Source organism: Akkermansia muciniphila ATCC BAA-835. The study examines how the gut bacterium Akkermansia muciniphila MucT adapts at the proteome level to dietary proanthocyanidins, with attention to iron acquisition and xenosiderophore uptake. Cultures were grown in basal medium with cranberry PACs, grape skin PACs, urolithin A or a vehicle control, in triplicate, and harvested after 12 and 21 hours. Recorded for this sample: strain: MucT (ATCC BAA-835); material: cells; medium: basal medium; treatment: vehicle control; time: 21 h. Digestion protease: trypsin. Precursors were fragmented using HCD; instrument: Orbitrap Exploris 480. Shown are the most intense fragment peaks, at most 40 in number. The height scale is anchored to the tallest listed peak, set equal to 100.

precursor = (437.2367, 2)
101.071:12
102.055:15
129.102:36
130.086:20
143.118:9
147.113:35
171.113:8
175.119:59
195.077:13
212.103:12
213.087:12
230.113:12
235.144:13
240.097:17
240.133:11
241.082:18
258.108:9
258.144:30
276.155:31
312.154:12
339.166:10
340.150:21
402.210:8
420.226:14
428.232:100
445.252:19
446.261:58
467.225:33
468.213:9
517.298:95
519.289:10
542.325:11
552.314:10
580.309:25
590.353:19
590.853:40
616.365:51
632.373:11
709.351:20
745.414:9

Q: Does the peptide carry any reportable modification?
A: No modifications to list.

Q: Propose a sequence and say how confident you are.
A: QEVAGIEK
How sure: 0.99
Alternative assignments: n/a

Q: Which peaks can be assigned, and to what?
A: 147.113 y1 +K | 276.155 y2 +E | 446.261 y4 +GI | 517.298 y5 +A | 616.365 y6 +V | 745.414 y7 +E | 258.108 b2 +QE | 129.102 y1-H2O | 130.086 y1-NH3 | 258.144 y2-H2O | 240.097 b2-H2O | 241.082 b2-NH3 | 339.166 b3-H2O | 340.150 b3-NH3 | 467.225 b5-H2O | 468.213 b5-NH3 | 580.309 b6-H2O | 709.351 b7-H2O | 101.071 a1 | 230.113 a2 | 428.232 prec-H2O++ | 143.118 int(VA-CO) | 171.113 int(VA) | 102.055 imm(E)

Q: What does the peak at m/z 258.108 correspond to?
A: That's b2 at m/z 258.108, in other words the first 2 residues (QE), charge 1+.

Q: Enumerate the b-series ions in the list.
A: b2.

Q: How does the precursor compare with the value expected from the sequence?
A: Error -1.7 ppm vs. calculated m/z 437.2374.

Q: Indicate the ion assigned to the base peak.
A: Identity of m/z 428.232: prec-H2O++ - the whole peptide after loss of water.